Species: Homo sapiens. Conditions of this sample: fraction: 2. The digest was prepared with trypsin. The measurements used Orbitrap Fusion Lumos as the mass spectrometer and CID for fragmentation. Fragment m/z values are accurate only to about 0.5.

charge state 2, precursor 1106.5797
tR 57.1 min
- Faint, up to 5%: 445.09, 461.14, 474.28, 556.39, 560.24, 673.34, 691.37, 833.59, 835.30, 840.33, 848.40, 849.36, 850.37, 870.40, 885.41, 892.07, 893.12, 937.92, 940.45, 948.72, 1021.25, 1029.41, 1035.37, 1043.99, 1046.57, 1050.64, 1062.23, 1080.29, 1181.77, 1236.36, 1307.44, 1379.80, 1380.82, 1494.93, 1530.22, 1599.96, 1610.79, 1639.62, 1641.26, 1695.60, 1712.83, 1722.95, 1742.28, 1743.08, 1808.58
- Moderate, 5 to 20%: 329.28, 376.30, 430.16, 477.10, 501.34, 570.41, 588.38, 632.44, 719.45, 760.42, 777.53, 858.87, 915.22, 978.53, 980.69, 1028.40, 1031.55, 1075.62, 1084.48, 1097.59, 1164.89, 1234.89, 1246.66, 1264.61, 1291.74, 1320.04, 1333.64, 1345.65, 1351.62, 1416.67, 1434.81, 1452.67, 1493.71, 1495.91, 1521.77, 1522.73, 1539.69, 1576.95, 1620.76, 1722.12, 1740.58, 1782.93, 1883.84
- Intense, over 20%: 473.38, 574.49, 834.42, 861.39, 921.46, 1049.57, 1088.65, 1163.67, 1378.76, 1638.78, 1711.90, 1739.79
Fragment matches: 376.30: y1+, 574.49: y3+, 673.34: y4+, 760.42: y5+, 861.39: y6+, 948.72: y7+, 1163.67: y10+, 1234.89: y11+, 1291.74: y12+, 1378.76: y13+, 1493.71: y14+, 1711.90: y16+, 1782.93: y17+, 892.07: y17++, 329.28: b1+, 430.16: b2+, 501.34: b3+, 588.38: b4+, 719.45: b5+, 834.42: b6+, 921.46: b7+, 978.53: b8+, 1264.61: b12+, 1351.62: b13+, 1452.67: b14+, 1539.69: b15+, 1638.78: b16+, 1739.79: b17+, 556.39: y3-H2O+, 570.41: b4-H2O+, 1031.55: b9-H2O+, 1246.66: b12-H2O+, 1333.64: b13-H2O+, 1434.81: b14-H2O+, 1521.77: b15-H2O+, 1522.73: b15-NH3+, 1620.76: b16-H2O+, 691.37: a5+, 1610.79: a16+, 473.38: y2+ or a3+, 1049.57: b9+ or y8+, 1088.65: y9-H2O+ or b10-H2O+, 1097.59: p-H2O++, 835.30: b6+ M+1, 1379.80: y13+ M+1, 1639.62: b16+ M+1, 1712.83: y16+ M+1
Assignment: [TMT6plex]-VTASMDSGAGGTSTSVTPK[TMT6plex]
Certainty: 99%
Mods: a TMT 6/10/11-plex tag on the N-terminus and a TMT 6/10/11-plex tag on K19 | Monoisotopic mass: 2211.1459 Da | Precursor error: -0.5 ppm | Explained intensity: 76% | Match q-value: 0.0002 | Neutral mass: 2211.145 Da | Residues whose order the peaks leave open: G10-T12